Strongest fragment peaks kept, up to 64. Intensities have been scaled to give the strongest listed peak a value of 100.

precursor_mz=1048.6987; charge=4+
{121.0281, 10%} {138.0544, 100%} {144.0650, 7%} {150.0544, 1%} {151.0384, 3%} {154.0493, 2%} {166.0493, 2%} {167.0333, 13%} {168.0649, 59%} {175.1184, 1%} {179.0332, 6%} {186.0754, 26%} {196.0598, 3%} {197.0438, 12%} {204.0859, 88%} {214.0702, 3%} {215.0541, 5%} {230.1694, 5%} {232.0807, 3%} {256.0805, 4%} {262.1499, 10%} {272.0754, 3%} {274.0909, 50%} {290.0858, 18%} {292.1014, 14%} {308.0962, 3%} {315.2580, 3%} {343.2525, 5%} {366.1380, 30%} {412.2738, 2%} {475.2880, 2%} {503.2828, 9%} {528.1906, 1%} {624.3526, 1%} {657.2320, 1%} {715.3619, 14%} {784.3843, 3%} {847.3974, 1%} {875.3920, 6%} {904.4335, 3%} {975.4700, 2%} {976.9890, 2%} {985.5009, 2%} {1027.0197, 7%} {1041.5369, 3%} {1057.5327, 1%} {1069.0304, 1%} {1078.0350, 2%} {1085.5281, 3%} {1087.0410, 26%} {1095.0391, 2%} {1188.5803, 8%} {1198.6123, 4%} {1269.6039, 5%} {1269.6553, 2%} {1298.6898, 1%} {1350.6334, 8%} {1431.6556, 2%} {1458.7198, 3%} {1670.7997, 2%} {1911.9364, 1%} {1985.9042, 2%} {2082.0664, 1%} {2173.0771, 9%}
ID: (tmt)-LC(cam)PDC(cam)PLLAPLN(HexNAc4Hex5NeuAc1NeuGc1)DSR at M+1 (strong)
PTMs: a TMT 6/10/11-plex tag on the N-terminus, carbamidomethylation on C2, carbamidomethylation on C5 and an N-glycan of composition HexNAc4Hex5NeuAc1NeuGc1 on N12; Molecular formula: C165[13C]4H277N28[15N]O88S2; Calculated monoisotopic mass: 4189.7638 Da; Residues whose order the peaks leave open: P3-D4, P6-L7, P10-D13
Assigned peaks:
mz,ion
138.0544,oxonium HexNAc fragment
144.0650,oxonium HexNAc fragment
168.0649,oxonium HexNAc-2H2O
175.1184,y1
186.0754,oxonium HexNAc-H2O
204.0859,oxonium HexNAc
230.1694,intact tag
262.1499,y2
274.0909,oxonium NeuAc-H2O
290.0858,oxonium NeuGc-H2O
292.1014,oxonium NeuAc
308.0962,oxonium NeuGc
315.2580,a1
343.2525,b1
366.1380,oxonium HexHexNAc
475.2880,a2
503.2828,b2
528.1906,oxonium Hex2HexNAc
657.2320,oxonium HexHexNAcNeuAc
715.3619,b4
847.3974,a5
875.3920,b5
985.5009,Y0(2+)
1057.5327,a7
1085.5281,b7
1087.0410,Y1(2+)
1188.5803,Y2(2+)
1198.6123,b8
1269.6039,Y3(2+)
1269.6553,b9
1350.6334,Y4(2+)
1431.6556,Y5(2+)
2173.0771,Y1

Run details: The sample material stems from Homo sapiens. SP3 cleanup, LysC/trypsin digestion, TMT-11plex labelling with pervanadate-treated pTyr booster channel; SH2-superbinder pTyr enrichment then Ti4+-IMAC pSer/pThr enrichment; high-pH reversed-phase fractionation; nanoLC C18 on a Q Exactive Plus in DDA mode. Protein digestion was performed with trypsin. Instrument and fragmentation method: Q Exactive Plus, HCD.